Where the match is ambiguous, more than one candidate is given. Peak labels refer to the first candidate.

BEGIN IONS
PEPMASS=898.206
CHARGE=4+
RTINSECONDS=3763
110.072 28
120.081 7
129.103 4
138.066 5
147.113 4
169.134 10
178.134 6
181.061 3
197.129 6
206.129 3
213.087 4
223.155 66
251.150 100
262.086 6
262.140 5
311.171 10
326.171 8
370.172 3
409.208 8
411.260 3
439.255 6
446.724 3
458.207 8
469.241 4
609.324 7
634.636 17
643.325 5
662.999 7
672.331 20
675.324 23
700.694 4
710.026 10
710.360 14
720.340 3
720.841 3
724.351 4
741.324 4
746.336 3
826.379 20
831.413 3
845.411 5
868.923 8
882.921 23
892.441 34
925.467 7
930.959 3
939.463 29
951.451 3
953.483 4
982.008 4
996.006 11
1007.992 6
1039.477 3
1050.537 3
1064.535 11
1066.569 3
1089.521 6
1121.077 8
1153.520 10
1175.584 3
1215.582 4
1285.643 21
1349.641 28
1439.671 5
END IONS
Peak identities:
mz,ion
147.113,y(1)
262.140,y(2)
409.208,y(3)
609.324,y(5)
724.351,y(6)
892.441,y(8)
446.724,y(8)(2+)
1039.477,y(9)
1153.520,y(10)
1349.641,y(12)
675.324,y(12)(2+)
251.150,b(2)
953.483,b(9)
1066.569,b(10)
845.411,b(15)(2+)
951.451,b(17)(2+)
634.636,b(17)(3+)
1007.992,b(18)(2+)
672.331,b(18)(3+)
1064.535,b(19)(2+)
710.026,b(19)(3+)
1121.077,b(20)(2+)
129.103,y(1)-H2O
1089.521,y(10)-CH4SO
1285.643,y(12)-CH4SO
643.325,y(12)-CH4SO(2+)
223.155,a(2)
169.134,int. PV-CO
197.129,int. PV
213.087,int. PD
262.086,int. NM[Oxidation]
311.171,int. PVN
326.171,int. PDL
370.172,int. PASN
439.255,int. PDLL
458.207,int. PVNM[Oxidation]
469.241,int. PASNV
110.072,H immonium
120.081,F immonium
710.360,b(19)(3+) isotope
Candidate: HLPASNVSFLHFDSHPDLLIPVNM[Oxidation]PADTVFDK - firm
Formula: C164H245N41O48S
Monoisotopic mass: 3588.7711 Da
Bond coverage: 16 of 31
Protein: UPF0489 protein C5orf22 (C5orf22, Q49AR2)
Position in protein: 40-71
Precursor neutral mass: 3588.795 Da
Residues whose order the peaks leave open: H1-L2, P3-F9, H11-H15, P16-D17, P21-V22, P25-A26, T28-V29

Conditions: The biological material was derived from Homo sapiens. Recorded for this sample: strain: HEK293; material: cells; fraction: 04. Digested with trypsin. For these spectra the fragmentation method was HCD.